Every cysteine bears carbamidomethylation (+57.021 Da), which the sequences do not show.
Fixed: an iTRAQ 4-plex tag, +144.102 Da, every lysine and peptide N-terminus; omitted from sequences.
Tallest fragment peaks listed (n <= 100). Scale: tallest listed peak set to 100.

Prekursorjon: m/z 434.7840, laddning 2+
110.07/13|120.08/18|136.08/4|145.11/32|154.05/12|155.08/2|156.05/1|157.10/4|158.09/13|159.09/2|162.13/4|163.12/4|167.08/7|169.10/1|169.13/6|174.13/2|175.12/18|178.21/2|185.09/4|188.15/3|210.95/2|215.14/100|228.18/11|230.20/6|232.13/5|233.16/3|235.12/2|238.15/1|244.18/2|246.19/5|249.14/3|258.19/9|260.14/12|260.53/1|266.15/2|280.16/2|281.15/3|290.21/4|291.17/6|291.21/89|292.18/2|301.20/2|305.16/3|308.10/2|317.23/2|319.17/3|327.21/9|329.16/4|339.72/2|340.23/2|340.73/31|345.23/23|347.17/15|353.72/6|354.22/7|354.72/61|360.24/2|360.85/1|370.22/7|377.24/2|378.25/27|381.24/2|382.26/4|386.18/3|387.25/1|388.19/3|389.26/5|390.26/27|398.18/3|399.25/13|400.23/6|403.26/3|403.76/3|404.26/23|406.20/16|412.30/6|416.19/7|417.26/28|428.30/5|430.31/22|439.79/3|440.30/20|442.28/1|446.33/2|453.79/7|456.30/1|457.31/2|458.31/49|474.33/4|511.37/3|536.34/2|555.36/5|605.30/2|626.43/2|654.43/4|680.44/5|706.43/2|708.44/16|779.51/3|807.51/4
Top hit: ISLPVPV (leaning); alternatively LSLPVPV (doubtful)
The sequence fits with Ile and with Leu.
Ion assignments, taking the likeliest candidate: cleaved tag = 145.11, y2 = 215.14, a1 = 230.20, b1 = 258.19, a2 = 317.23, b2-H2O = 327.21, b2 = 345.23, a3 = 430.31, b3-H2O = 440.30, b3 = 458.31, b4 = 555.36, a5 = 626.43, b5 = 654.43

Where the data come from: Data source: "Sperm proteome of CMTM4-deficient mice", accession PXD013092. Sampled organism(s): Mus musculus. The protein sample was treated with trypsin for digestion. The mass spectrometer was Q Exactive.